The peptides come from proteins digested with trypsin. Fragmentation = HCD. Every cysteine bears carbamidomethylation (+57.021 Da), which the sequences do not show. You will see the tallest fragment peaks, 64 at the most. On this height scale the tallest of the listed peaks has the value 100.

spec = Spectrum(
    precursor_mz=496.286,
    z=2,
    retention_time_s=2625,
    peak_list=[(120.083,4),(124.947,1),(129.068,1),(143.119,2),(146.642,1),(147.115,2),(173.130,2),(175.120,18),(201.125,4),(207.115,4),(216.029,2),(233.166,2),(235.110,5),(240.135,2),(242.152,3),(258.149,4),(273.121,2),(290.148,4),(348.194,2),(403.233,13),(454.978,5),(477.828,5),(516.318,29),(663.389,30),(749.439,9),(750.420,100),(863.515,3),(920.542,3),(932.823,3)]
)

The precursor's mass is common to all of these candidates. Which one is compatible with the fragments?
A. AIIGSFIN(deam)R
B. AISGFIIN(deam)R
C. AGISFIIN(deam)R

C fits best.

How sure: 99%
Annotation: 120.083 -> imm F, 129.068 -> b2, 173.130 -> int IS-CO, 175.120 -> y1, 201.125 -> int IS, 207.115 -> int SF-CO, 235.110 -> int SF, 240.135 -> int GIS-H2O, 242.152 -> b3, 258.149 -> int GIS, 273.121 -> y2-NH3, 290.148 -> y2, 348.194 -> int ISF, 403.233 -> y3, 516.318 -> y4, 663.389 -> y5, 750.420 -> y6